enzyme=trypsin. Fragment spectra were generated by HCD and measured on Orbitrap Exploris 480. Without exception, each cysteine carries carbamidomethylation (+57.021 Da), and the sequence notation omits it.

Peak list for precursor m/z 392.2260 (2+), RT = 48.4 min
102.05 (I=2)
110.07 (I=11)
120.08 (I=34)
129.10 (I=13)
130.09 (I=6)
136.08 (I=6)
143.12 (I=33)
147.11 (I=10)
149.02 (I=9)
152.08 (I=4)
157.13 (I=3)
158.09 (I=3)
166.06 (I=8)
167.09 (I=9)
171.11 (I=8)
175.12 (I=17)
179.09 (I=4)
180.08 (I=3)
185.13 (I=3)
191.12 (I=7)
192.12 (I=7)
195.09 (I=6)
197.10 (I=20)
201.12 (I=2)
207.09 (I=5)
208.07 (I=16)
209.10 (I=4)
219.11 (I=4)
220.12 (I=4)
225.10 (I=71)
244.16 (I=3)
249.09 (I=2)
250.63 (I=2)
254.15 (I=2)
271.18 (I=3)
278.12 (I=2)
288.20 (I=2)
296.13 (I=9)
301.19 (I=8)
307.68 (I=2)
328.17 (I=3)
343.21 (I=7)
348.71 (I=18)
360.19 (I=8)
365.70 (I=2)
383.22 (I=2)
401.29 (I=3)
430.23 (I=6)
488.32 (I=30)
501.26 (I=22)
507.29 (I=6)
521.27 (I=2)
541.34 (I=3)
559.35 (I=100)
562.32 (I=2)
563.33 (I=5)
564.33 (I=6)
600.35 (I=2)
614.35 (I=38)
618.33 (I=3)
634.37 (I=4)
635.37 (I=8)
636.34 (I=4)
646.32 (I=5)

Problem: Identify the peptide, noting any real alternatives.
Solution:
1. SHASLLR	0.99

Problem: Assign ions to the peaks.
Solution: Imm-H = 110.07 | y1-NH3 = 158.09 | y1 = 175.12 | a2 = 197.10 | int. SL = 201.12 | b2-H2O = 207.09 | int. HA = 209.10 | b2 = 225.10 | y2-NH3 = 271.18 | b3-H2O = 278.12 | y2 = 288.20 | b3 = 296.13 | y6++ = 348.71 | prec-H2O++ = 383.22 | y3 = 401.29 | y4 = 488.32 | y5-H2O = 541.34 | y5 = 559.35

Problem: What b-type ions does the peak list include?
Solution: b2 and b3.

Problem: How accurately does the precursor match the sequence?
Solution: Using the theoretical m/z of 392.2272, one obtains an error of -3.1 ppm.

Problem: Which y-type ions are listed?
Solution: y1, y2, y3, y4, y5 and y6.